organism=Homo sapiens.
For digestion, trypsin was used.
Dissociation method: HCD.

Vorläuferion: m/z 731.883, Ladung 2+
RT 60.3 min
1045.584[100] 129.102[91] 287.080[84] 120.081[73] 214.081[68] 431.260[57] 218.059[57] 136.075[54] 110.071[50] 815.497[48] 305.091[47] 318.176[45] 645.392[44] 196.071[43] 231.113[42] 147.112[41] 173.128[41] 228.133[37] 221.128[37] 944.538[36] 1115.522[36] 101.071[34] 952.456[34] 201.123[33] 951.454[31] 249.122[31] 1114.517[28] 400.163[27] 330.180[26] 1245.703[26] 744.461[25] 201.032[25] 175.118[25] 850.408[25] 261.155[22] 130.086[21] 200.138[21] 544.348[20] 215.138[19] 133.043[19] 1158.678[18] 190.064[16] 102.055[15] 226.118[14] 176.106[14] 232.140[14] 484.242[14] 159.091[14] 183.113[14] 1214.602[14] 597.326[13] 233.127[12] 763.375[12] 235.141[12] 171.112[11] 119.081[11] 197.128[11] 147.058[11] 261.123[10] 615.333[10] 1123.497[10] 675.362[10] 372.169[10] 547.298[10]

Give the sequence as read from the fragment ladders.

The precursor is at m/z 731.883, its charge is 2+, and its neutral mass is 1461.751 Da.

The y ions, taken from the C-terminus, build up from water plus a proton (19.018):
y1 147.112: +128.094 = K
y2 261.155: +114.043 = N
y3 318.176: +57.021 = G
y4 431.260: +113.084 = L/I
y5 544.348: +113.088 = L/I
y6 645.392: +101.044 = T
y7 744.461: +99.069 = V
y8 815.497: +71.036 = A
y9 944.538: +129.041 = E
y10 1045.584: +101.046 = T
y11 1158.678: +113.094 = L/I
y12 1245.703: +87.025 = S
What remains between the final y ion and the whole peptide (MH+)? 217.06 = maybe C(+57.02) + G; order not shown

Series: b; read from: N-terminus; start: a proton (1.007):
b2 218.059: +217.052 = maybe C(+57.02) + G; order not shown
b3 305.091: +87.032 = S

That gives [217.052]SLTEAVTLLGNK; these steps do not settle the rest. L stands for leucine or isoleucine, which have the same mass.

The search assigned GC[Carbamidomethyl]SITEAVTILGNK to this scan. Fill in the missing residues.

GC[Carbamidomethyl] weighs 217.052, for the gap of 217.052.
Its calculated mass is 1461.750 Da, and the precursor gives 1461.751.

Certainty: firm, 99%
What each peak is: y_10 1045.584; y_1-H2O 129.102; b_3-H2O 287.080; y_4 431.260; b_2 218.059; y_8 815.497; b_3 305.091; y_3 318.176; y_6 645.392; y_1 147.112; y_9 944.538; b_4-H2O 400.163; y_12 1245.703; y_7 744.461; y_2 261.155; y_1-NH3 130.086; y_5 544.348; immonium C(cam) 133.043; y_11 1158.678; a_2 190.064; immonium E 102.055